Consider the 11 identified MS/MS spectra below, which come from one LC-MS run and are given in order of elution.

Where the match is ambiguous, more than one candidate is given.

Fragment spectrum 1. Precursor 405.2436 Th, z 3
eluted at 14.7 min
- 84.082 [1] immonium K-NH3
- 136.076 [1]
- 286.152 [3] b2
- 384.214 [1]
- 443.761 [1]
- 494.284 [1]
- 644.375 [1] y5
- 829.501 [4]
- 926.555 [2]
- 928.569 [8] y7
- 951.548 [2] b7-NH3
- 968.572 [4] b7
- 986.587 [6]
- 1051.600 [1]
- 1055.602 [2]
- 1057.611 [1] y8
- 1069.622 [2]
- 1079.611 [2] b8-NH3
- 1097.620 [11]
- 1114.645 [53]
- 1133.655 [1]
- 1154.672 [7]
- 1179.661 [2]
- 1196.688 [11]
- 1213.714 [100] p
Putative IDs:
1. REKRELRQV [90%]
Calculated monoisotopic mass: 1212.7051 Da
Precursor error: +3.2 ppm
Share of listed intensity explained: 53%
Cleavages seen: 4 of 8

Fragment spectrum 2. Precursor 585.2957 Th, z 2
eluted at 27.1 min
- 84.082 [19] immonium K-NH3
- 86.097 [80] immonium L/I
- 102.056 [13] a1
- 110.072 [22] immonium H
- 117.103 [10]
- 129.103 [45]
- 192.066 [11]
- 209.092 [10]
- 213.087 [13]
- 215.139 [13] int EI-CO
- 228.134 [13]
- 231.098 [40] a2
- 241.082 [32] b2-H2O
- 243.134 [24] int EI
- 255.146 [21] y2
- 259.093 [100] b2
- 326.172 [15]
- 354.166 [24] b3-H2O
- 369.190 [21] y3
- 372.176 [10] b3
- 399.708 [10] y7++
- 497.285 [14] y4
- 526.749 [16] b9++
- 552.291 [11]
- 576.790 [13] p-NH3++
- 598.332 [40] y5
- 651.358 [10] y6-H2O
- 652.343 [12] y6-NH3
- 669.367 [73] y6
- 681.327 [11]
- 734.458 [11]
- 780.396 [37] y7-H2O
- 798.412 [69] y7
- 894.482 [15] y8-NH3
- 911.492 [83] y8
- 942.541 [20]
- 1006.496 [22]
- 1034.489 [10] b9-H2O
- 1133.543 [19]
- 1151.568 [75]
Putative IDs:
1. EEIEATKNHV [99%]
Calculated monoisotopic mass: 1168.5724 Da
Precursor error: +3.8 ppm
Share of listed intensity explained: 74%
Cleavages seen: 8 of 9

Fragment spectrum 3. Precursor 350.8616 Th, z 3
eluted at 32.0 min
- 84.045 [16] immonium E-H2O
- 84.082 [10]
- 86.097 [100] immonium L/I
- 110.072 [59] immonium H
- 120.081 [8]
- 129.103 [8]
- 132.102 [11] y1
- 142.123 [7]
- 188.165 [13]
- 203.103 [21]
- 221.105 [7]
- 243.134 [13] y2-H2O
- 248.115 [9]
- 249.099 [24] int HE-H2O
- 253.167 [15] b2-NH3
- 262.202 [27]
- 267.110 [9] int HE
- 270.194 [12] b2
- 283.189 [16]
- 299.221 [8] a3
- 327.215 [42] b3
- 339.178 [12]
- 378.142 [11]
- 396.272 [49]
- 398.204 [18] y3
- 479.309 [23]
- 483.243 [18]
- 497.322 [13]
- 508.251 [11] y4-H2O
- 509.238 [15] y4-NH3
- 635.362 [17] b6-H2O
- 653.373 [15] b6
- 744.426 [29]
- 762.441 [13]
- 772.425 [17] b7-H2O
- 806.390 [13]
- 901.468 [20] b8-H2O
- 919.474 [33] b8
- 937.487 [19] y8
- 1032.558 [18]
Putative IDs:
1. IRGPTQHEL [99%]
Calculated monoisotopic mass: 1049.5618 Da
Precursor error: +1.1 ppm
Share of listed intensity explained: 59%
Cleavages seen: 5 of 8

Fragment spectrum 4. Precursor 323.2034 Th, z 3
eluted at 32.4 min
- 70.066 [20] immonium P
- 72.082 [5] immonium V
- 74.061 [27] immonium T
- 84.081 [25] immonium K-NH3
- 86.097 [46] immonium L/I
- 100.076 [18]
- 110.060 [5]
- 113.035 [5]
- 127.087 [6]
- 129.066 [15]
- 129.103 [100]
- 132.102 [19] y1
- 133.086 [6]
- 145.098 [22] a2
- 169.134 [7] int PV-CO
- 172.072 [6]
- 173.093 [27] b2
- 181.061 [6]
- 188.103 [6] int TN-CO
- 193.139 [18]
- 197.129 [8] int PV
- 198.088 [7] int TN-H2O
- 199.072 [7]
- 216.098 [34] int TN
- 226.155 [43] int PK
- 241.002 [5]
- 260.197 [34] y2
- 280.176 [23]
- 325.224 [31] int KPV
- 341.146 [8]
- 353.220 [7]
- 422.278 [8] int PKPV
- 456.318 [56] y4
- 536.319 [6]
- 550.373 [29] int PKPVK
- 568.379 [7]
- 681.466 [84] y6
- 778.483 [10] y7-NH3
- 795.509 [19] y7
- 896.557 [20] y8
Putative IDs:
1. ATNPKPVKL [99%]
Calculated monoisotopic mass: 966.5862 Da
Precursor error: +2.2 ppm
Share of listed intensity explained: 70%
Cleavages seen: 6 of 8

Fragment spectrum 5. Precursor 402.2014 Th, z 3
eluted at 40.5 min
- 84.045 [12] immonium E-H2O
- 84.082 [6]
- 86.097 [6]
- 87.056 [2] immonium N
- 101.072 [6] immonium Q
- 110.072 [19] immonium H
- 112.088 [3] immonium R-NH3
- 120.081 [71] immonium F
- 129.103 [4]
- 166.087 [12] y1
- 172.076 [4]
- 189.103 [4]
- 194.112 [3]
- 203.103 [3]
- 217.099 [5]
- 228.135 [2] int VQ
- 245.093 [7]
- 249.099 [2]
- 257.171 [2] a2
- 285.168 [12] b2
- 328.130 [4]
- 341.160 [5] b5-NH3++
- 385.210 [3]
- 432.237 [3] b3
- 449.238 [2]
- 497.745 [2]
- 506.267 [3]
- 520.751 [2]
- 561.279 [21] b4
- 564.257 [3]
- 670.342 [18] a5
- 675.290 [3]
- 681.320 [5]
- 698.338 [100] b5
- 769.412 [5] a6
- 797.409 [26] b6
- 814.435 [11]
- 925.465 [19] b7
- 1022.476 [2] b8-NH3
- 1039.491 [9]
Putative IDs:
1. RQFEHVQNF [99%]
Calculated monoisotopic mass: 1203.5785 Da
Precursor error: +3.2 ppm
Share of listed intensity explained: 79%
Cleavages seen: 7 of 8

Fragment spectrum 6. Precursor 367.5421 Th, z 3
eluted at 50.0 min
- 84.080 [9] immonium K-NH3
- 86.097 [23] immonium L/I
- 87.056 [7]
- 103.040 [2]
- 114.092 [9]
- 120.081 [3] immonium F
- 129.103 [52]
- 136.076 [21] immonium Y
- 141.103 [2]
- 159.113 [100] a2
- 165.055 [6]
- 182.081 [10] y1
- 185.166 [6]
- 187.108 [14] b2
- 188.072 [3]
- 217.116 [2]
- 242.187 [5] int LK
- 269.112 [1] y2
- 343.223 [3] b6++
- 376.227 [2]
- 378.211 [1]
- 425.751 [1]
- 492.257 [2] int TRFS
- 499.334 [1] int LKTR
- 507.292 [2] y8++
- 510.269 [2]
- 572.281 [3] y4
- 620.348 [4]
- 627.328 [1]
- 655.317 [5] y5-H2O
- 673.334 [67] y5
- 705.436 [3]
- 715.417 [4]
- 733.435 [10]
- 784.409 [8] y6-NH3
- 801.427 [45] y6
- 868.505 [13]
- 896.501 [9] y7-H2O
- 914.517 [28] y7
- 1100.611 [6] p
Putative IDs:
1. SVLKTRFSY [99%]
Calculated monoisotopic mass: 1099.6026 Da
Precursor error: +1.7 ppm
Share of listed intensity explained: 73%
Cleavages seen: 8 of 8

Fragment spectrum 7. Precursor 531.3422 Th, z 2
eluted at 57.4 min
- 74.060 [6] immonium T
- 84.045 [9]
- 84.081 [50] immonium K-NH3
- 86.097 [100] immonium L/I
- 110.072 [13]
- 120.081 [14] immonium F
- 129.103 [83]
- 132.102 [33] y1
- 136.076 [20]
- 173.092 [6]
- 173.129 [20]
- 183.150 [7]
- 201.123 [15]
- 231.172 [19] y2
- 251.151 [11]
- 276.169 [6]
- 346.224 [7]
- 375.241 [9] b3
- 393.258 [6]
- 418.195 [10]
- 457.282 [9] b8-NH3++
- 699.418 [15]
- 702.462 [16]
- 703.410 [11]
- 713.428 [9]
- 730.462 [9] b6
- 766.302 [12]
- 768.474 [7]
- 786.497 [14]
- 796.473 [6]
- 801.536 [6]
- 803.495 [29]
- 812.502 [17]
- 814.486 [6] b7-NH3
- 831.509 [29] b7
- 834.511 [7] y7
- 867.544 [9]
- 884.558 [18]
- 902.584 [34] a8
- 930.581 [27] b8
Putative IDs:
1. KVFKNITVI [99%]
Calculated monoisotopic mass: 1060.6645 Da
Precursor error: +5.1 ppm
Share of listed intensity explained: 48%
Cleavages seen: 5 of 8

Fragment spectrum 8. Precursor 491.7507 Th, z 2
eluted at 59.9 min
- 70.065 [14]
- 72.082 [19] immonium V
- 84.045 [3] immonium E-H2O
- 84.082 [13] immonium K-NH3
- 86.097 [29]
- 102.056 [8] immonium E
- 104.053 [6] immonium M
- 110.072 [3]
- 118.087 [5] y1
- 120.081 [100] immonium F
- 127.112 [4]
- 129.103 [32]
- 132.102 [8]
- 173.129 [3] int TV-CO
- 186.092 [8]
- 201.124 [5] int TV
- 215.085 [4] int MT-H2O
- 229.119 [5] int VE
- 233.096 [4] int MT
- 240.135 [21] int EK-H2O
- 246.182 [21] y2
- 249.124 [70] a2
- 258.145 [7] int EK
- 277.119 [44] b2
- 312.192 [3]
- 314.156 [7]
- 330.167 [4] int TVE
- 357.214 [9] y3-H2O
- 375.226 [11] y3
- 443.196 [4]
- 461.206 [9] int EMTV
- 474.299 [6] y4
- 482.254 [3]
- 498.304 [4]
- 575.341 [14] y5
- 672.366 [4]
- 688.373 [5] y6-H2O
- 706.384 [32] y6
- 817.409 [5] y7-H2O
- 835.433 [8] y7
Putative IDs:
1. FEMTVEKV [99%]
Calculated monoisotopic mass: 981.4841 Da
Precursor error: +2.8 ppm
Share of listed intensity explained: 78%
Cleavages seen: 7 of 7

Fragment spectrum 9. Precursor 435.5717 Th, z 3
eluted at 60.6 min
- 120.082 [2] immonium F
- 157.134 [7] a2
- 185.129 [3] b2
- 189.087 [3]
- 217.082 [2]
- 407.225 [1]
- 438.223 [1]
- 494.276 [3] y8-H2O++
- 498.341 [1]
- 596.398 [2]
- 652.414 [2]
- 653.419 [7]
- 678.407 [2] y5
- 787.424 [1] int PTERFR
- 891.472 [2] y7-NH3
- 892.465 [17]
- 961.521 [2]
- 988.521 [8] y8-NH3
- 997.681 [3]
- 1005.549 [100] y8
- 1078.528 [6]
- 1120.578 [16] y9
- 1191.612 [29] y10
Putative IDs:
1. LADPTERFRSL [90%]
Calculated monoisotopic mass: 1303.6884 Da
Precursor error: +3.7 ppm
Share of listed intensity explained: 79%
Cleavages seen: 4 of 10

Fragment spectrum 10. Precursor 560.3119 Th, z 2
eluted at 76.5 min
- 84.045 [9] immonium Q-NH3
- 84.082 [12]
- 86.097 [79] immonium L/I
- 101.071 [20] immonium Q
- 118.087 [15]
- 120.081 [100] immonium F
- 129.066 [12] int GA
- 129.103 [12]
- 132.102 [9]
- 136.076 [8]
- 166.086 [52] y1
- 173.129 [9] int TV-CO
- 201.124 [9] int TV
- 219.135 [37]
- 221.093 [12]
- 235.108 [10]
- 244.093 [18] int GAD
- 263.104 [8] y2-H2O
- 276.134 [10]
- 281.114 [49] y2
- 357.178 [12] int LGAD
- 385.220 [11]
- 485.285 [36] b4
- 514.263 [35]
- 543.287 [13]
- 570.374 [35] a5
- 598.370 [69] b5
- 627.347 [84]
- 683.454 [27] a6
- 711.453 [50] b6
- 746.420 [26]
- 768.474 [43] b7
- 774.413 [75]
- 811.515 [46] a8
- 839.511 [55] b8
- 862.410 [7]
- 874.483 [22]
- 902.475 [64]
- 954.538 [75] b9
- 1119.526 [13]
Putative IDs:
1. RTVQILGADF [99%]
Calculated monoisotopic mass: 1118.6084 Da
Precursor error: +0.7 ppm
Share of listed intensity explained: 63%
Cleavages seen: 6 of 9

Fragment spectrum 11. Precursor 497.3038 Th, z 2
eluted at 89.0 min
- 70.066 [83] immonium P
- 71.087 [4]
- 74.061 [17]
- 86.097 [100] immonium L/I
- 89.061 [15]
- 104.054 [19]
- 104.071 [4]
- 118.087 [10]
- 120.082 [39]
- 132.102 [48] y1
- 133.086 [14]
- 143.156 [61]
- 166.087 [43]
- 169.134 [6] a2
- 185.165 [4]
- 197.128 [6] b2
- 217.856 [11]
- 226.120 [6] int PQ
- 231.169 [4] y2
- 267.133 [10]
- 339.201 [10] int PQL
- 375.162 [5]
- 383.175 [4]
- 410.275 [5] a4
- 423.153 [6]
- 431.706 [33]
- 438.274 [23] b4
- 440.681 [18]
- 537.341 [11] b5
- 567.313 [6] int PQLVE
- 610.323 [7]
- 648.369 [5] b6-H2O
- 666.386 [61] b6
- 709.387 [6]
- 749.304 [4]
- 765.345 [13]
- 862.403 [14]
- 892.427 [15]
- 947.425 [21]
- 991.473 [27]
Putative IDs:
1. VPQLVEPVL [99%]
Calculated monoisotopic mass: 992.5906 Da
Precursor error: +2.4 ppm
Share of listed intensity explained: 47%
Cleavages seen: 6 of 8

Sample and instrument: The sample was obtained from Homo sapiens. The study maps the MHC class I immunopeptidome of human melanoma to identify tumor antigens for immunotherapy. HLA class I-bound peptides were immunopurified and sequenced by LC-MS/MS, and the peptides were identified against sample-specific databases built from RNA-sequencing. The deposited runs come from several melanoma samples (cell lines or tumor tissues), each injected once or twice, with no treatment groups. The peptides were analyzed without enzymatic digestion. The instrument in this experiment was orbitrap.